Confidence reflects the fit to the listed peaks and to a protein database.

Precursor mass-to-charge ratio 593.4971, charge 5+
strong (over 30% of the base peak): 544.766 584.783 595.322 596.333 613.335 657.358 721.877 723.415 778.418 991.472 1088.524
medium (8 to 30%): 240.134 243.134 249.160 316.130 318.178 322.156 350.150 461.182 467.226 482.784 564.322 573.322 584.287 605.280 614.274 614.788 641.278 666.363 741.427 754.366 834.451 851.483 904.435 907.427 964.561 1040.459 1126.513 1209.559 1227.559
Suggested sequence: SSQSIVHTN(+0.98)GNTYLEWYLQKPGQSPK 0.60 / SSQSIVHTNGN(+0.98)TYLEWYLQKPGQSPK 0.10 / SSQ(+0.98)SIVHTNGNTYLEWYLQKPGQSPK 0.10
Measured neutral mass: 2962.449 Da
Interpreted peaks (best match):
* 595.322 = y6-H2O
* 723.415 = y7-H2O
* 778.418 = y13-H2O++
* 657.358 = y11-H2O++
* 721.877 = y12-H2O++
* 613.335 = y6
* 564.322 = y10-H2O++
* 605.280 = b12-H2O++
* 964.561 = y9-H2O
* 322.156 = int. WY-CO
* 614.274 = b12++
* 851.483 = y8-H2O
* 666.363 = y11++
* 316.130 = int. EW
* 1126.513 = b11
* 1209.559 = b12-H2O
* 467.226 = int. PGQSP
* 482.784 = y9-H2O++
* 243.134 = int. LE
* 350.150 = int. WY
* 573.322 = y10++
* 741.427 = y7
* 1227.559 = b12
* 907.427 = b24+++

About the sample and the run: The sample was digested using trypsin. The peptide ions were fragmented by HCD; the mass spectrometer was Q Exactive HF.